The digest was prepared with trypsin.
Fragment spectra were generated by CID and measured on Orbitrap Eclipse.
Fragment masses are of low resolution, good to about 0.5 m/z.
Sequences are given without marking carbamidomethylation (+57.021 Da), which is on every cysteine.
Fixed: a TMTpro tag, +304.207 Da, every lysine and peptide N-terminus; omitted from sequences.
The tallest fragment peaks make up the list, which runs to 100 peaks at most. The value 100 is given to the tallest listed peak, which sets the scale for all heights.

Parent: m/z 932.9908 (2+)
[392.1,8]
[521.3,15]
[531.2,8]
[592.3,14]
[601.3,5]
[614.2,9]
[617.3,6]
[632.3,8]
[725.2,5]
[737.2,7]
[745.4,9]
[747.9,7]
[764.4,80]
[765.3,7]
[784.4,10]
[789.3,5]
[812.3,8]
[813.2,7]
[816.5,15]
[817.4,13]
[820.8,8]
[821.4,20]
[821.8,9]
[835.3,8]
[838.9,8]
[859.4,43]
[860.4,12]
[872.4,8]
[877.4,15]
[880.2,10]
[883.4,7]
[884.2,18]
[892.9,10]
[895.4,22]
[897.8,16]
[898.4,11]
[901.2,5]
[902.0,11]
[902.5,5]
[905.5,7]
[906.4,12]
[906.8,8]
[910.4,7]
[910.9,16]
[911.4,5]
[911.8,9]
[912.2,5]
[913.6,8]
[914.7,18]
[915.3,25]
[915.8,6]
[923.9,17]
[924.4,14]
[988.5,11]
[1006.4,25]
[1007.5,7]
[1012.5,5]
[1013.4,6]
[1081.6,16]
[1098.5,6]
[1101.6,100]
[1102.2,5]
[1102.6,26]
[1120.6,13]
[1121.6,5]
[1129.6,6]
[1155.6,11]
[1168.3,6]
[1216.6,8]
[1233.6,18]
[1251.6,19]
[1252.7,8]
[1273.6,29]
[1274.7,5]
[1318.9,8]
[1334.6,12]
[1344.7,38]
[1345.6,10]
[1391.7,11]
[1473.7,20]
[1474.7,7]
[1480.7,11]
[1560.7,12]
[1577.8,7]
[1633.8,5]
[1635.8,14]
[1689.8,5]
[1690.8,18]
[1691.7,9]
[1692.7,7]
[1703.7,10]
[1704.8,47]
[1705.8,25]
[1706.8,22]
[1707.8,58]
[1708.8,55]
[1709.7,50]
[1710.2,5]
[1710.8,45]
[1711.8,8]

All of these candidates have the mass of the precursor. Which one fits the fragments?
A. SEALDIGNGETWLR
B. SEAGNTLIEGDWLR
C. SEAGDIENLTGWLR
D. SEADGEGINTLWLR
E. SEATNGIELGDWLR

Chosen: C (SEAGDIENLTGWLR). b and y ions with a match: 11 for A, 12 for B, 23 for C, 13 for D and 10 for E.

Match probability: 99%
Peak identities: [(531.2, "y4"), (632.3, "y5 +T"), (745.4, "y6 +L"), (859.4, "y7 +N"), (1101.6, "y9 +IE"), (1216.6, "y10 +D"), (1273.6, "y11 +G"), (1344.7, "y12 +A"), (1473.7, "y13 +E"), (392.1, "b1 +S"), (521.3, "b2 +E"), (592.3, "b3 +A"), (764.4, "b5 +GD"), (877.4, "b6 +I"), (1006.4, "b7 +E"), (1120.6, "b8 +N"), (1233.6, "b9 +L"), (1334.6, "b10 +T"), (1391.7, "b11 +G"), (1577.8, "b12 +W"), (1690.8, "b13 +L"), (1560.7, "b12-NH3"), (988.5, "y8 or b7-H2O"), (923.9, "prec-H2O 2+"), (765.3, "b5 iso1"), (860.4, "y7 iso1"), (1007.5, "b7 iso1"), (1121.6, "b8 iso1"), (1274.7, "y11 iso1"), (1345.6, "y12 iso1"), (1474.7, "y13 iso1"), (1691.7, "b13 iso1")]